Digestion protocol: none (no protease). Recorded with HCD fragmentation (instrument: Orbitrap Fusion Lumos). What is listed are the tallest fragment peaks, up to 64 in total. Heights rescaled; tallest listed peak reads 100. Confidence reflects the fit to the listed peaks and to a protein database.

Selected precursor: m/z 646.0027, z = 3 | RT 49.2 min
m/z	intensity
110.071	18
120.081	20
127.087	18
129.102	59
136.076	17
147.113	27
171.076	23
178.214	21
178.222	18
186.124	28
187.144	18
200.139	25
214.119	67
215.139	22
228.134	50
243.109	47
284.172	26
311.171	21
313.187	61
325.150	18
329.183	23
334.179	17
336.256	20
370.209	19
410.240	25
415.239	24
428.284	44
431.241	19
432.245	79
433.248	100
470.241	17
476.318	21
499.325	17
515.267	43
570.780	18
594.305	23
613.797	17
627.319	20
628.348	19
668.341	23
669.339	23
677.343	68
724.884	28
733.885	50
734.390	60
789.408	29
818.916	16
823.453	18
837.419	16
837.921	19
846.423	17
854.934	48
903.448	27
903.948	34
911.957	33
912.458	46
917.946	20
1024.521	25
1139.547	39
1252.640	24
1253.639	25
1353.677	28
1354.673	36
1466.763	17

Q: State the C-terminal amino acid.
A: K (lysine).

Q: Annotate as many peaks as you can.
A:
y1 +K: 147.113
y2 +H: 284.172
y3 +F: 431.241
y4 +Y: 594.305
y6 +TK: 823.453
y8 +SN: 1024.521
y9 +D: 1139.547
y10 +L: 1252.640
y11 +T: 1353.677
y11^2: 677.343
y12 +L: 1466.763
y12^2: 733.885
y14^2 +NQ: 854.934
y15^2 +N: 911.957
b2 +IN: 228.134
y1-H2O: 129.102
y11-H2O^2: 668.341
y12-H2O^2: 724.884
y13-NH3^2: 789.408
y14-NH3^2: 846.423
y15-NH3^2: 903.448
b3-NH3: 325.150
a2: 200.139
imm(H): 110.071
imm(F): 120.081
imm(Y): 136.076
y12^2 isotope: 734.390
y15-NH3^2 isotope: 903.948
y15^2 isotope: 912.458
y10 isotope: 1253.639
y11 isotope: 1354.673

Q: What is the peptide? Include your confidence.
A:
- INNQLTLDSNTKYFHK (confidence 99%)

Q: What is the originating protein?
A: Apolipoprotein B-100 (APOB, P04114), residues 2877 to 2892.